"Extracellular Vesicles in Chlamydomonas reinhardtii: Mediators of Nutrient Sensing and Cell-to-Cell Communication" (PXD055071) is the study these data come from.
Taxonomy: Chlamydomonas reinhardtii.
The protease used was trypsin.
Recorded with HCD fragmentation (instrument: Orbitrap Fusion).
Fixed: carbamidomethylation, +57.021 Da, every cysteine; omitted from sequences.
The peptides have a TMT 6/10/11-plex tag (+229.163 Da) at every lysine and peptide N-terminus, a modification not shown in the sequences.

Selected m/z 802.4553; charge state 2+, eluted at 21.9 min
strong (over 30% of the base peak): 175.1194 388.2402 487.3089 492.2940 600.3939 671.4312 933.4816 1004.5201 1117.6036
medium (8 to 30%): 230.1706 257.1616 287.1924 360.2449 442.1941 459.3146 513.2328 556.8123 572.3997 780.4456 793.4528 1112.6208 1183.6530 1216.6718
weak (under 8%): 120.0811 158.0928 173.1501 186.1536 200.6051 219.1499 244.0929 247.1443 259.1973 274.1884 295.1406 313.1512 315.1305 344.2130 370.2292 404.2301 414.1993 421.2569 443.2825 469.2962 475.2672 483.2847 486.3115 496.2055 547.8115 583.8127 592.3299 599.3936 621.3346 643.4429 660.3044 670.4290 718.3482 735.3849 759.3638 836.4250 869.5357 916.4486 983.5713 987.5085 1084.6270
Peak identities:
m/z 175.1194: y1
m/z 274.1884: y2
m/z 421.2569: y3
m/z 492.2940: y4
m/z 621.3346: y5
m/z 735.3849: y6
m/z 836.4250: y7
m/z 933.4816: y8
m/z 1004.5201: y9
m/z 1117.6036: y10
m/z 1216.6718: y11
m/z 287.1924: b1
m/z 388.2402: b2
m/z 487.3089: b3
m/z 600.3939: b4
m/z 671.4312: b5
m/z 869.5357: b7
m/z 983.5713: b8
m/z 1112.6208: b9
m/z 1183.6530: b10
m/z 158.0928: y1-NH3
m/z 257.1616: y2-NH3
m/z 404.2301: y3-NH3
m/z 475.2672: y4-NH3
m/z 718.3482: y6-NH3
m/z 916.4486: y8-NH3
m/z 370.2292: b2-H2O
m/z 469.2962: b3-H2O
m/z 259.1973: a1
m/z 360.2449: a2
m/z 459.3146: a3
m/z 572.3997: a4
m/z 1084.6270: a9
m/z 793.4528: parent-H2O++
m/z 219.1499: int(FV-CO)
m/z 244.0929: int(NE)
m/z 247.1443: int(FV)
m/z 295.1406: int(PTN-H2O)
m/z 313.1512: int(PTN)
m/z 315.1305: int(NEA)
m/z 442.1941: int(PTNE)
m/z 513.2328: int(PTNEA)
m/z 660.3044: int(PTNEAF)
m/z 120.0811: imm. F
m/z 230.1706: intact tag
Putative peptide: GTVLAPTNEAFVR
Reliability: 0.99
Modified residues: only the fixed ones
Molecular formula: C69[13C]4H119N18[15N]O21
Precursor error: +1.7 ppm
Explained intensity: 87%
Bonds covered: 12 of 12
Taxon: Chlamydomonas reinhardtii
Order not shown by the fragments: none